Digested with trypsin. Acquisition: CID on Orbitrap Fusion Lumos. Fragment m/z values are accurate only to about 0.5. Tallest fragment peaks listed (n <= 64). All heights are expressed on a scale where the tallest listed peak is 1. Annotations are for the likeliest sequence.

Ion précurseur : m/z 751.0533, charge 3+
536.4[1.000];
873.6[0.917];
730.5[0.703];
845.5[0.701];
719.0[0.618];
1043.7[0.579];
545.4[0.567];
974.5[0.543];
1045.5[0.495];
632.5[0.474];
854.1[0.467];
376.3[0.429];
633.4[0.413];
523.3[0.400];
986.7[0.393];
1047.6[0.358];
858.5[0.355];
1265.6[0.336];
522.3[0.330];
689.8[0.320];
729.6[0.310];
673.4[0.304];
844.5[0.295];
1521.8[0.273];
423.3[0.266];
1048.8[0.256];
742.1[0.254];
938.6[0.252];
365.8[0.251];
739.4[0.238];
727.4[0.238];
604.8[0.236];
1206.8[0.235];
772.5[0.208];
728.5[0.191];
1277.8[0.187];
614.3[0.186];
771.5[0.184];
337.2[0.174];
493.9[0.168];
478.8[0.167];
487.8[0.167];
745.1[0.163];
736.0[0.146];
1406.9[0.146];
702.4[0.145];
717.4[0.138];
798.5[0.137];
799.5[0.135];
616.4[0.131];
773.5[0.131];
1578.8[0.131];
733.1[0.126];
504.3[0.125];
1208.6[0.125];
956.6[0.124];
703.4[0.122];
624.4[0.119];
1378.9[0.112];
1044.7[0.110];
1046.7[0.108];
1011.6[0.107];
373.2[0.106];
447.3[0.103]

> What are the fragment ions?
376.3 [y1] | 536.4 [y2] | 673.4 [y3] | 337.2 [y3++] | 730.5 [y4] | 365.8 [y4++] | 845.5 [y5] | 974.5 [y6] | 487.8 [y6++] | 1045.5 [y7] | 523.3 [y7++] | 1208.6 [y8] | 604.8 [y8++] | 1265.6 [y9] | 689.8 [y10++] | 854.1 [y13++] | 545.4 [b3] | 632.5 [b4] | 873.6 [b6] | 986.7 [b7] | 493.9 [b7++] | 1043.7 [b8] | 522.3 [b8++] | 1206.8 [b9] | 1277.8 [b10] | 1406.9 [b11] | 1521.8 [b12] | 1578.8 [b13] | 858.5 [b14++] | 938.6 [b15++] | 956.6 [y6-H2O] | 624.4 [y9-H2O++] | 614.3 [b4-H2O] | 727.4 [b5-H2O] | 1378.9 [y10 or a11] | 1044.7 [b8 M+1] | 1046.7 [y7 M+1]

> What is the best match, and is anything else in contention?
(tmt)-SIDSLQLGYAEDGHC(cam)K(tmt) (confidence 0.99)

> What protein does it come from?
Carnitine O-palmitoyltransferase 1, liver isoform (CPT1A, P50416), residues 490 to 505.

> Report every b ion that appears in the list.
b3, b4, b6, b7, b8, b9, b10, b11, b12, b13, b14 and b15.

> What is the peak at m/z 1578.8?
m/z: 1578.8 | Ion: b13 | Description: the first 13 residues (SIDSLQLGYAEDG), charge 1+